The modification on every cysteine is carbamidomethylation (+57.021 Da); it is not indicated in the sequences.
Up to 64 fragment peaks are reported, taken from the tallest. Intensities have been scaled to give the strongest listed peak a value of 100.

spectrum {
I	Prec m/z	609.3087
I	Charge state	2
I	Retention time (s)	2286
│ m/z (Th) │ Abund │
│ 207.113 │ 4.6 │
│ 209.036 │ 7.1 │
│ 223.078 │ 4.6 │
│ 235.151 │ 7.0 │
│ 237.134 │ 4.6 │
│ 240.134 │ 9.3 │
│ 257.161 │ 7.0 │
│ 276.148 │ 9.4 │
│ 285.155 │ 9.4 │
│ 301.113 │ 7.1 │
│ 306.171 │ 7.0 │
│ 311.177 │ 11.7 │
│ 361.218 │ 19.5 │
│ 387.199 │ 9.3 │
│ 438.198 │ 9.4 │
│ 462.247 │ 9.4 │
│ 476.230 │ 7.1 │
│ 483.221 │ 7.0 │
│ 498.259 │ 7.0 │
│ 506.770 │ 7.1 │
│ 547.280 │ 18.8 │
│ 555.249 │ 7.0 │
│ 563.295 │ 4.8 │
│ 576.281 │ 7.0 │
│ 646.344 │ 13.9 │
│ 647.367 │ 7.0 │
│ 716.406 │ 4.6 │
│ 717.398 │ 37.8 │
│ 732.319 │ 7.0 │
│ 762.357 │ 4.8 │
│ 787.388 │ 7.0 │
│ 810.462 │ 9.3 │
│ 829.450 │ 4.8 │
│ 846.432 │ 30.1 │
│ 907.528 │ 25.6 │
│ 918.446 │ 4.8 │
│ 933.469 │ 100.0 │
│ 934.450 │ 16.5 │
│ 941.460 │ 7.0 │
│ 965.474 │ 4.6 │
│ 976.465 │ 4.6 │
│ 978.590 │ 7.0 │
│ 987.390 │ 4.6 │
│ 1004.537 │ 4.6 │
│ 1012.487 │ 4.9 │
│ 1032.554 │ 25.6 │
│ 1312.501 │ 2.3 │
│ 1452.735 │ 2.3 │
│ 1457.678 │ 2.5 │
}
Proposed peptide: ANVSEAVADSVR
Probability correct: 0.99
Alternative assignments: none
Mods: none | Elemental formula: C49H84N16O20 | Error: -1.6 ppm | Bond coverage: 6 of 11 | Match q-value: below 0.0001 | Order taken from the database: A1-V3, A8-D9, S10-R12
Fragment annotation: 257.16 = a3 | 285.16 = b3 | 361.22 = y3 | 483.22 = b5-H2O | 547.28 = y5 | 555.25 = b6-NH3 | 646.34 = y6 | 717.40 = y7 | 846.43 = y8 | 933.47 = y9

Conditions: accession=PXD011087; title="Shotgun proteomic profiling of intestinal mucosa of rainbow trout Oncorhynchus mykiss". The origin of the sample is Oncorhynchus mykiss. Sample conditions: material: posterior intestinal mucosa; treatment: Yersinia ruckeri biotype 2 (A7959-11) bath exposure; time: 3 days post exposure; extract: FASP tryptic digest. Cleavage enzyme: trypsin. Instrument used: TripleTOF 5600.